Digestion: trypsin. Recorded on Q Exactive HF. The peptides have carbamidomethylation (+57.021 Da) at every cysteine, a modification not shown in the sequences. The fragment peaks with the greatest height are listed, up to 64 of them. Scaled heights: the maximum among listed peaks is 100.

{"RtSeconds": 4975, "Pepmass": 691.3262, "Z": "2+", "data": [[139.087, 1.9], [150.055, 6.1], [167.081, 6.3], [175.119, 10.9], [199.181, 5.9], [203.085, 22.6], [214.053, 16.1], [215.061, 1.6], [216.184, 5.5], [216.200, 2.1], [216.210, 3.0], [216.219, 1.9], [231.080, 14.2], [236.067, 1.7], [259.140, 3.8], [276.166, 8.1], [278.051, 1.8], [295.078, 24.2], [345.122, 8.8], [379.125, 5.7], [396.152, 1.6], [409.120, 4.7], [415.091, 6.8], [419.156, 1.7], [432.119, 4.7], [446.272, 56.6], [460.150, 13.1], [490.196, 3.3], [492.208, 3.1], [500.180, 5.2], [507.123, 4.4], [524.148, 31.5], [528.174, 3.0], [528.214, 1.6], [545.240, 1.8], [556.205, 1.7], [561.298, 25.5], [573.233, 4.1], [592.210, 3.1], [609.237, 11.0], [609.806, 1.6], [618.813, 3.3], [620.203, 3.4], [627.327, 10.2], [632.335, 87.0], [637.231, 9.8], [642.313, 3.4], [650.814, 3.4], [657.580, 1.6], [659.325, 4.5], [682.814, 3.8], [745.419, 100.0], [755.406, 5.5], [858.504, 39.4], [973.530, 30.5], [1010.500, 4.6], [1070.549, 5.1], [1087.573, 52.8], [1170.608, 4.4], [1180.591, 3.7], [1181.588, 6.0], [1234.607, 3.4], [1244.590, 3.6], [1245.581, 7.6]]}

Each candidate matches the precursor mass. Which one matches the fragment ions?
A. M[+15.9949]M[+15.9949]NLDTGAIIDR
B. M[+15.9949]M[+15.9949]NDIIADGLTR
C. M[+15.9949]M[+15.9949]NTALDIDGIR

B. Matched ions (b and y): 8 for A, 14 for B and 6 for C.

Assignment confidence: confident
Peak identities:
y1: 175.119
b2-CH4SO: 231.080
y2-NH3: 259.140
y2: 276.166
b2: 295.078
b3-CH4SO: 345.122
b3: 409.120
y4: 446.272
b4-CH4SO: 460.150
int(M[+15.9949]NDI): 490.196
b4-NH3: 507.123
b4: 524.148
y5: 561.298
b5-CH4SO: 573.233
a5: 609.237
b5-NH3: 620.203
y6: 632.335
b5: 637.231
p-CH4SO 2+: 659.325
p-NH3 2+: 682.814
y7: 745.419
y8: 858.504
y9: 973.530
y10-NH3: 1070.549
y10: 1087.573
y11-CH4SO: 1170.608
y11: 1234.607